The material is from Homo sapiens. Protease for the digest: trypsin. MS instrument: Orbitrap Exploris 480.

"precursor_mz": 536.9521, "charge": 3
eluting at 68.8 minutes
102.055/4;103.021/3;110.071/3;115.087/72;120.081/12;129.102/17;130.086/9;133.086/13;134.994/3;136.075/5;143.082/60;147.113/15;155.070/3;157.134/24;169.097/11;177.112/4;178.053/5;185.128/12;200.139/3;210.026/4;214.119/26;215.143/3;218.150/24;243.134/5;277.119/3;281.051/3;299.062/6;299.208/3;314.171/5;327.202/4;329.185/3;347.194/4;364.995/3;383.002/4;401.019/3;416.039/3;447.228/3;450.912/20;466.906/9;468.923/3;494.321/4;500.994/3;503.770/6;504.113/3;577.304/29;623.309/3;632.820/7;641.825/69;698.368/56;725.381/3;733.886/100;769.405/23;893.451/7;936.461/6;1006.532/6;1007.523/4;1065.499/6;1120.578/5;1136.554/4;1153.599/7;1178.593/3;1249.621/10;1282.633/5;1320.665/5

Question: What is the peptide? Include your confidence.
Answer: AAALEFLNRFEEAK - almost certain

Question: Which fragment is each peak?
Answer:
y12^2	733.886
a2	115.087
y10^2	641.825
b2	143.082
y11^2	698.368
y9^2	577.304
b3	214.119
internal-AL-28	157.134
y2	218.150
y13^2	769.405
y1-18	129.102
y1	147.113
imm F	120.081
internal-AL	185.128
y1-17	130.086
y9	1153.599
y10-18^2	632.820
y7	893.451
y8^2	503.770
y8	1006.532
internal-LE	243.134
y10	1282.633
internal-ALE	314.171
imm E	102.055
y3	347.194
b4	327.202
a4	299.208
y2-18	200.139
y3-18	329.185
internal-EF	277.119
y7^2	447.228
y5	623.309

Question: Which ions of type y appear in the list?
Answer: y1, y2, y3, y5, y7, y8, y9, y10, y11, y12 and y13.

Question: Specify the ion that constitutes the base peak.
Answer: m/z 733.886 represents y12^2, namely the last 12 residues (ALEFLNRFEEAK), charge 2+.

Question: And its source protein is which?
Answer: Stress-induced-phosphoprotein 1 (STIP1, P31948), residues 79 to 92.

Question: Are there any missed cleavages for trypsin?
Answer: Yes, 1: after R9.